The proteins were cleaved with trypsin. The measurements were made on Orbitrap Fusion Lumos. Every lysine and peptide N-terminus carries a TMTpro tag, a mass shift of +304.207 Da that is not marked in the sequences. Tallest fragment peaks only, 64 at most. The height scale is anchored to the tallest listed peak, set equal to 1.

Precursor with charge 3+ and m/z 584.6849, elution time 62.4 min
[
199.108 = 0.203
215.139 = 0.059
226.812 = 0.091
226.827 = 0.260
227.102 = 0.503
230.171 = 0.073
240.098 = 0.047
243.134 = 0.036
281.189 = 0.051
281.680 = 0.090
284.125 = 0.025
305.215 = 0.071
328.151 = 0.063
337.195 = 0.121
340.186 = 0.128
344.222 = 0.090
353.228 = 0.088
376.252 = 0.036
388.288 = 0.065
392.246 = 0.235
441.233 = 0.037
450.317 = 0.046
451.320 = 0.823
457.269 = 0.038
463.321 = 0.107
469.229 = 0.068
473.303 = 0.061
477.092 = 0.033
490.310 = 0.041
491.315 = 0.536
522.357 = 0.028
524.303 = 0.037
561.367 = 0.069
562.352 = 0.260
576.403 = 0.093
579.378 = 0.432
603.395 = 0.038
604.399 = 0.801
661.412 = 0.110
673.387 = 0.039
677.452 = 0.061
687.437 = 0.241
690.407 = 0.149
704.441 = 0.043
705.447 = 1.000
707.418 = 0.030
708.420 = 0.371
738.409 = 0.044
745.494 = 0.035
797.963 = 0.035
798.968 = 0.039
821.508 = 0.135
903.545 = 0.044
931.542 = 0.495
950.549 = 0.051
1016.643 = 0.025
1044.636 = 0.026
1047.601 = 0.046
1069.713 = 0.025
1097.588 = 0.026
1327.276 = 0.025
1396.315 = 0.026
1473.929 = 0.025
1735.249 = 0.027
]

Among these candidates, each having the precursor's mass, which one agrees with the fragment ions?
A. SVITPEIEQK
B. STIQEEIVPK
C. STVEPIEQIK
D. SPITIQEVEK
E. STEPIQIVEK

It is A, SVITPEIEQK. b and y ions with a match: 12 for A, 2 for B, 4 for C, 2 for D and 2 for E.

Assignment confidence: firm
Fragment assignments: 705.447 -> b4 | 451.320 -> y1 | 604.399 -> b3 | 491.315 -> b2 | 227.102 -> int PE | 931.542 -> b6 | 579.378 -> y2 | 708.420 -> y3 | 562.352 -> y2-NH3 | 687.437 -> b4-H2O | 392.246 -> b1 | 199.108 -> int TP | 690.407 -> y3-H2O | 821.508 -> y4 | 340.186 -> int PEI | 463.321 -> a2 | 576.403 -> a3 | 281.680 -> y2-NH3++ | 305.215 -> tag ion | 561.367 -> y2-H2O | 469.229 -> int PEIE | 328.151 -> int TPE | 473.303 -> b2-H2O | 677.452 -> a4 | 215.139 -> int IT | 950.549 -> y5 | 1047.601 -> y6 | 903.545 -> a6 | 524.303 -> y6++ | 441.233 -> int ITPE | 243.134 -> int EI